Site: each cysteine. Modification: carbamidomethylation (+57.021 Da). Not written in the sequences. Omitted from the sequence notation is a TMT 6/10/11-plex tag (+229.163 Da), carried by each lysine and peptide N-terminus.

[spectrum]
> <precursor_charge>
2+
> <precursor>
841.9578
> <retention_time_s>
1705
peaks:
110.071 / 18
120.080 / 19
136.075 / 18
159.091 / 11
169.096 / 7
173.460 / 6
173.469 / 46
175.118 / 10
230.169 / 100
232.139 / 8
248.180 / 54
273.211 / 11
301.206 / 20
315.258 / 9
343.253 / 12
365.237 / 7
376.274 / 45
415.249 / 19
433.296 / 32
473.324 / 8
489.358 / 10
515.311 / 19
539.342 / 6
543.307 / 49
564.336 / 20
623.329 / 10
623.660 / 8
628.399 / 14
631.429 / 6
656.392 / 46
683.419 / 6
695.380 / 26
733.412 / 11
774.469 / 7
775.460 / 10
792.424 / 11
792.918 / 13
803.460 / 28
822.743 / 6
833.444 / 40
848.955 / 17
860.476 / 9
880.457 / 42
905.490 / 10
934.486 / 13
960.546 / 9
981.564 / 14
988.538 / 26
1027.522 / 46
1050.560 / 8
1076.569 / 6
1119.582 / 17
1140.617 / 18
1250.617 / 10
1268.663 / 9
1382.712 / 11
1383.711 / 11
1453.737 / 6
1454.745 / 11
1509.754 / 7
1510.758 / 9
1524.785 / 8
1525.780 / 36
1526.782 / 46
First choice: ANQLFGQMMGK (99%)
PTMs: only the fixed ones
Molecular formula: C68[13C]8H125N17[15N]2O19S2
Calculated monoisotopic mass: 1681.9050 Da
Error: -2.3 ppm
Matched intensity: 58%
Cleavages seen: 10 of 10
From protein: Altered inheritance of mitochondria protein 41 (AIM41, G0S860)
Observed mass: 1681.901 Da
Residues whose order the peaks leave open: none
Peaks accounted for:
- imm. F, 120.080
- intact tag, 230.169
- a1, 273.211
- b1, 301.206
- y1, 376.274
- b2, 415.249
- y2, 433.296
- a3, 515.311
- b3, 543.307
- y3, 564.336
- a4, 628.399
- b4, 656.392
- y4, 695.380
- a5, 775.460
- b5, 803.460
- precursor-NH3^2, 833.444
- b6, 860.476
- y6, 880.457
- a7, 960.546
- b7, 988.538
- y7, 1027.522
- b8, 1119.582
- y8, 1140.617
- b9, 1250.617
- y9, 1268.663
- y10, 1382.712
- y10 13C, 1383.711

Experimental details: Derived from Thermochaetoides thermophila. Conditions of this sample: strain: CGMCC 3.17990; material: mycelium; medium: CCM medium; time: 3 days growth; temperature: 30, 50 and 55 °C mixed in one TMT set; fraction: 14. Peptides were generated by digestion with trypsin. Acquired on Q Exactive Plus with HCD.